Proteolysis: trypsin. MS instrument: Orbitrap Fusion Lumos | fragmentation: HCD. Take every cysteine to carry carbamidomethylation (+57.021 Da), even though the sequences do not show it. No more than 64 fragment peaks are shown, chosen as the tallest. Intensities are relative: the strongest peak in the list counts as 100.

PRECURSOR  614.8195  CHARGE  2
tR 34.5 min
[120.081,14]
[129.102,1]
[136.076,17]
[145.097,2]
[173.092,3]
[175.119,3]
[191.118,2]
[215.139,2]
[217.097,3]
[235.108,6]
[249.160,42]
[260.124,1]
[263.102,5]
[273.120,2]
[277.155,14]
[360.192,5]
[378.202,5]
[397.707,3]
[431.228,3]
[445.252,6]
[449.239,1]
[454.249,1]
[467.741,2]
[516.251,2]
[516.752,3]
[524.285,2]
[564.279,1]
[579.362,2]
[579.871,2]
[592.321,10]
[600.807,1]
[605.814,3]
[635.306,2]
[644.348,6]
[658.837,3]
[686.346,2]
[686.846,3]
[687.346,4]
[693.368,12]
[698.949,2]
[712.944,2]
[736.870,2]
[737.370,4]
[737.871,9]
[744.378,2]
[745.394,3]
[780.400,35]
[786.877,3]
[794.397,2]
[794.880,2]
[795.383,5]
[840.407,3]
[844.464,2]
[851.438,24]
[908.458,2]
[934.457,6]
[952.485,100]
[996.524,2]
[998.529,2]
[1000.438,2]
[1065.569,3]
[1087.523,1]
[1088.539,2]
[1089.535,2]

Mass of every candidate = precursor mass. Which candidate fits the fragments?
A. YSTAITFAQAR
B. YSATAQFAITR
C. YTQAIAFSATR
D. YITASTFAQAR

The answer is D, YITASTFAQAR. Number of matched b and y ions: 5 for A, 3 for B, 2 for C and 11 for D.

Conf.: very high
Peak assignments:
952.485 y9
249.160 a2
780.400 y7
851.438 y8
136.076 imm. Y
277.155 b2
120.081 imm. F
693.368 y6
592.321 y5
445.252 y4
378.202 b3
360.192 b3-H2O
1065.569 y10
175.119 y1
605.814 prec-H2O++
431.228 b4-H2O
173.092 int(TA)
467.741 y9-H2O++
145.097 int(TA-CO)
215.139 int(IT)
524.285 y10-H2O++
449.239 b4
260.124 int(TAS)